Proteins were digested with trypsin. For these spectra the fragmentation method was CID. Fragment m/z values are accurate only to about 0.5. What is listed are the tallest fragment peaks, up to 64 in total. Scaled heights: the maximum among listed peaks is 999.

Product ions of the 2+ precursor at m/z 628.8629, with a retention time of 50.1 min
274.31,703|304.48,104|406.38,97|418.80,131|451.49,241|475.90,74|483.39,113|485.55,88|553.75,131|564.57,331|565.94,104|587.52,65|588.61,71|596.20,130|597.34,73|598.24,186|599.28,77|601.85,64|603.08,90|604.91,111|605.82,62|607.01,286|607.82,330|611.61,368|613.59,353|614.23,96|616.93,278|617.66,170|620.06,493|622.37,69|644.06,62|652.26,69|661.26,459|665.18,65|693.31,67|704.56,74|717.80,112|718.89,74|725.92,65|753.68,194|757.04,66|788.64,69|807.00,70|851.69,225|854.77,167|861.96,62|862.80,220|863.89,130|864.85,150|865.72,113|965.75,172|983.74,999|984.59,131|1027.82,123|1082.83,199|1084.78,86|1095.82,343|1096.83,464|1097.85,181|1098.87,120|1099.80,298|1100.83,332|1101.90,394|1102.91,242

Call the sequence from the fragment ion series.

The neutral mass of the precursor (m/z 628.8629, 2+) is 1255.711 Da.

From the C-terminus, the y series, with water plus one proton (19.018) as its origin:
y2 274.31: +255.29 = maybe R + V; order not shown
y ion 617.66: +343.35 = unidentified residues
y ion 704.56: +86.90 = S
y ion 851.69: +147.13 = F
Final y -> MH+: 405.03 = T with the terminal +304.21

b series | from N-terminus | start H+ (1.007):
b1 406.38: +405.37 = T with the terminal +304.21
b ion 753.68: +347.30 = unidentified residues
b ion 854.77: +101.09 = T
b ion 983.74: +128.97 = E
b ion 1082.83: +99.09 = V
MH+ - H2O - last b ion: 155.88 = R

The complement of y 617.66 lies 113.61 from b 753.68: L/I

The assignment is [TMTpro]-TFSLTEVR, and calculation gives its mass as 1255.710 Da. The steps do not tell L from I, so the letters chosen there are not shown by the ladders.

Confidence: very strong
Interpreted peaks: 274.31 y2 | 406.38 b1 | 617.66 y5 | 620.06 p-H2O++ | 704.56 y6 | 753.68 b4 | 851.69 y7 | 854.77 b5 | 965.75 b6-H2O | 983.74 b6 | 984.59 b6 iso1 | 1082.83 b7